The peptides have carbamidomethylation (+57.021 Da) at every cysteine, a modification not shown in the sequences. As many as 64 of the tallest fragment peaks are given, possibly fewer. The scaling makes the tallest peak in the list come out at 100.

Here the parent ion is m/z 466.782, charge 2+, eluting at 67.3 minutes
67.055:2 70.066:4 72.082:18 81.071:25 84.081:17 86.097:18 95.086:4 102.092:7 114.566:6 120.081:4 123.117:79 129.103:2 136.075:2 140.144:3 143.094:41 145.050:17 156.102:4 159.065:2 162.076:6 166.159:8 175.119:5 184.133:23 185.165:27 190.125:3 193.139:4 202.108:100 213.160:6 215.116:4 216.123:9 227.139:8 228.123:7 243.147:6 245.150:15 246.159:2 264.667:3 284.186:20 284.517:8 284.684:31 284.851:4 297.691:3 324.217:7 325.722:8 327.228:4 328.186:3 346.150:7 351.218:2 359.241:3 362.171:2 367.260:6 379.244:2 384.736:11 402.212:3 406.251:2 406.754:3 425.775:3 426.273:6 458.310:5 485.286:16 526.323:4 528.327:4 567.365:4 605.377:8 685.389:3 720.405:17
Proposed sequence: VLDFVLAR, probability 99%
Mods: none | Chemical formula: C44H73N11O11 | Monoisotopic mass: 931.5491 Da | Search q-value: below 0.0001 | Protein: Nucleoside phosphorylase domain-containing protein (Esi_0111_0087, D8LCX1)
Peaks accounted for:
67.055 2 ?
70.066 4 ?
72.082 18 immonium V
81.071 25 ?
84.081 17 ?
86.097 18 immonium L/I
95.086 4 ?
102.092 7 ?
114.566 6 ?
120.081 4 immonium F
123.117 79 ?
129.103 2 ?
136.075 2 ?
140.144 3 ?
143.094 41 ?
145.050 17 ?
156.102 4 ?
159.065 2 ?
162.076 6 ?
166.159 8 ?
175.119 5 y1
184.133 23 ?
185.165 27 a2
190.125 3 ?
193.139 4 ?
202.108 100 ?
213.160 6 b2
215.116 4 ?
216.123 9 ?
227.139 8 ?
228.123 7 ?
243.147 6 ?
245.150 15 ?
246.159 2 y2
264.667 3 ?
284.186 20 ?
284.517 8 ?
284.684 31 ?
284.851 4 ?
297.691 3 ?
324.217 7 ?
325.722 8 ?
327.228 4 ?
328.186 3 b3
346.150 7 ?
351.218 2 ?
359.241 3 y3
362.171 2 ?
367.260 6 ?
379.244 2 ?
384.736 11 ?
402.212 3 ?
406.251 2 ?
406.754 3 ?
425.775 3 ?
426.273 6 ?
458.310 5 y4
485.286 16 ?
526.323 4 ?
528.327 4 ?
567.365 4 ?
605.377 8 y5
685.389 3 ?
720.405 17 y6

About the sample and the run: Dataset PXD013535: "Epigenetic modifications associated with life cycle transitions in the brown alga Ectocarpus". Species of origin: Ectocarpus siliculosus. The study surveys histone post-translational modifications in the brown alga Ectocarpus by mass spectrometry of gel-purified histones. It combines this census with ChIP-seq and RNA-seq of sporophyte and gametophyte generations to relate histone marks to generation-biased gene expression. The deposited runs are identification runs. Sample details: strain: Ec32; material: histones from isolated nuclei; extract: acid-extracted histones, SDS-PAGE gel band, protease digest. Cleavage enzyme: trypsin. Instrument: Q Exactive HF-X, HCD.